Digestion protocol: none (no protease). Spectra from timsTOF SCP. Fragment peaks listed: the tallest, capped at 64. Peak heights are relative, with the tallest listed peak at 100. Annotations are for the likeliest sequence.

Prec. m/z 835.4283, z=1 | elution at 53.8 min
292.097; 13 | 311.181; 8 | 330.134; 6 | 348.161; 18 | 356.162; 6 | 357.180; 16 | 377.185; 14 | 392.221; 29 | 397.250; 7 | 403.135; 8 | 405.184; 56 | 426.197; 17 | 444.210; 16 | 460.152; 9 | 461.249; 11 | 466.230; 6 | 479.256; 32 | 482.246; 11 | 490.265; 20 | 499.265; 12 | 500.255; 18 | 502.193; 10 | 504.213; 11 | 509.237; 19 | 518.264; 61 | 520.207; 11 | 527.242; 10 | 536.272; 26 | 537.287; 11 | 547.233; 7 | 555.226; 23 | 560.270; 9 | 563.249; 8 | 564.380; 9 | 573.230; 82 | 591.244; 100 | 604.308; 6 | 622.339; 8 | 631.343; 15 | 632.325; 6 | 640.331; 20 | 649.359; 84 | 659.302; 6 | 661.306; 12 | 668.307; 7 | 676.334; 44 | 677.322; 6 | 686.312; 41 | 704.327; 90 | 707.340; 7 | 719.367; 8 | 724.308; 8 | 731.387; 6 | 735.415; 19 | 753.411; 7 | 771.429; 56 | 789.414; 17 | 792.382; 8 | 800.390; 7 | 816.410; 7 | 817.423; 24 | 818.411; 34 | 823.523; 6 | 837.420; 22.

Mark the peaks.
392.221 = y(3), 479.256 = y(4), 536.272 = y(5), 649.359 = y(6), 357.180 = b(4), 444.210 = b(5), 591.244 = b(6), 704.327 = b(7), 461.249 = y(4)-H2O, 518.264 = y(5)-H2O, 631.343 = y(6)-H2O, 426.197 = b(5)-H2O, 527.242 = b(6)-CH4SO, 573.230 = b(6)-H2O, 640.331 = b(7)-CH4SO, 686.312 = b(7)-H2O, 563.249 = a(6), 676.334 = a(7), 771.429 = precursor-CH4SO, 817.423 = precursor-H2O, 292.097 = int GSM(+15.99), 348.161 = int SM(+15.99)L, 405.184 = int LGSM(+15.99)

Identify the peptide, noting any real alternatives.
DALGSM(+15.99)LI [99%]

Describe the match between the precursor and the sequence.
Computed m/z 835.4230, giving +6.4 ppm error.

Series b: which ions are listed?
b4, b5, b6 and b7.